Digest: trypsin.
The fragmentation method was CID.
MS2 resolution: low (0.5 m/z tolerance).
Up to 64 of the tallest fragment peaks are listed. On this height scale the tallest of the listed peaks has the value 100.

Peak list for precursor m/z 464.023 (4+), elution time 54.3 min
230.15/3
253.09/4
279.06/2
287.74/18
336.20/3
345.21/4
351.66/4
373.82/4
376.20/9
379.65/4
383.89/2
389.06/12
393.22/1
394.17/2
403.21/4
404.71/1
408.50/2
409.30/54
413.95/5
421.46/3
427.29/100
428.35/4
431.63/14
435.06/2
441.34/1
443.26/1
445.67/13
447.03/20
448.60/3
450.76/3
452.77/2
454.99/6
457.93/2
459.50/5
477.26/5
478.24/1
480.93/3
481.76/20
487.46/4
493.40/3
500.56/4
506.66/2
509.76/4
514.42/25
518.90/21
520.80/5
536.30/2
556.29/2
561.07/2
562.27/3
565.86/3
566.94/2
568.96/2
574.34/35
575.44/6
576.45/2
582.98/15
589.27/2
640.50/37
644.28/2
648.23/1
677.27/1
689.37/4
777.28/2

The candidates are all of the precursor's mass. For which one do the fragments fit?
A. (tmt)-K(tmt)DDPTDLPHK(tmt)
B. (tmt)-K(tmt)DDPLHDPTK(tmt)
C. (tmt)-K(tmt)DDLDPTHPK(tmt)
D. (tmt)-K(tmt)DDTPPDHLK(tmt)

The answer is B. Ion types: b and y; matched: 8 for A, 19 for B, 7 for C and 7 for D.

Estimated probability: 99%
Assigned peaks:
287.74 → y_3²⁺
376.20 → y_1
389.06 → b_6³⁺
409.30 → b_3²⁺
427.29 → b_7³⁺
477.26 → y_2
478.24 → y_2+i
514.42 → b_5²⁺
518.90 → y_7²⁺
556.29 → y_3-H2O
574.34 → y_3
575.44 → y_3+i
582.98 → b_6²⁺
640.50 → b_7²⁺
689.37 → y_4